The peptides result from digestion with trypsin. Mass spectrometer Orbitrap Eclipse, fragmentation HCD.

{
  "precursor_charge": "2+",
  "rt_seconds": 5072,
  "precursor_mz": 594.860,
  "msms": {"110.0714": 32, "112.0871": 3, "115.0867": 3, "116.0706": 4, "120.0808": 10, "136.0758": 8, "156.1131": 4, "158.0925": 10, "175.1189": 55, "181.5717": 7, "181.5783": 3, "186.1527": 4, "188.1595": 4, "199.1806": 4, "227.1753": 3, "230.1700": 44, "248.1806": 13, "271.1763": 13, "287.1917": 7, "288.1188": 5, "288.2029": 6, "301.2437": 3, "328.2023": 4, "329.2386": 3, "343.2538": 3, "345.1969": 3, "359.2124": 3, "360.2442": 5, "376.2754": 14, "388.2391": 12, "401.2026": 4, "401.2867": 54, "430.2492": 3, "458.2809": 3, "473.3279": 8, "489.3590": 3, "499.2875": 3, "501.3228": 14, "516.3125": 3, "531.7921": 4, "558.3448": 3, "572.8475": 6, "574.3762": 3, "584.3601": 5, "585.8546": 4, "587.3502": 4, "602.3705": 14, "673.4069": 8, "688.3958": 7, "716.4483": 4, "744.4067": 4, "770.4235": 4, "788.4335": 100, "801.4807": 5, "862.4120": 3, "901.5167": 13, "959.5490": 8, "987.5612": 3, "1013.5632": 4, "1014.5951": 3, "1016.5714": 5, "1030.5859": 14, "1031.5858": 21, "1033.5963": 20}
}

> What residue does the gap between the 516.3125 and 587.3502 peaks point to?
The peaks are 71.0377 apart, matching alanine (A) with residue mass 71.0371.

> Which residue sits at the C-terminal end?
R = arginine.

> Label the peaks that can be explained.
175.12 y1 +R; 288.20 y2 +L; 401.29 y3 +I; 516.31 y4 +D; 587.35 y5 +A; 688.40 y6 +T; 801.48 y7 +L; 287.19 b1 +[TMT6plex]-G; 388.24 b2 +T; 501.32 b3 +L; 602.37 b4 +T; 673.41 b5 +A; 788.43 b6 +D; 901.52 b7 +I; 1014.60 b8 +L; 158.09 y1-NH3; 271.18 y2-NH3; 499.29 y4-NH3; 584.36 b4-H2O; 770.42 b6-H2O; 360.24 a2; 473.33 a3; 574.38 a4; 585.85 precursor-H2O++; 199.18 internal-IL-CO; 227.18 internal-IL; 288.12 internal-TAD; 401.20 internal-LTAD; 112.09 immonium R-NH3; 230.17 cleaved tag

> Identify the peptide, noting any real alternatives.
[TMT6plex]-GTLTADILR
Confidence in the match: 0.99

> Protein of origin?
Protein arginine methyltransferase NDUFAF7, mitochondrial (Ndufaf7, Q9CWG8), residues 123 to 131.

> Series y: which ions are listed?
y1, y2, y3, y4, y5, y6 and y7.

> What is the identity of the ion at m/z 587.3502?
What appears at m/z 587.3502 is y5, namely the last 5 residues (ADILR), charge 1+.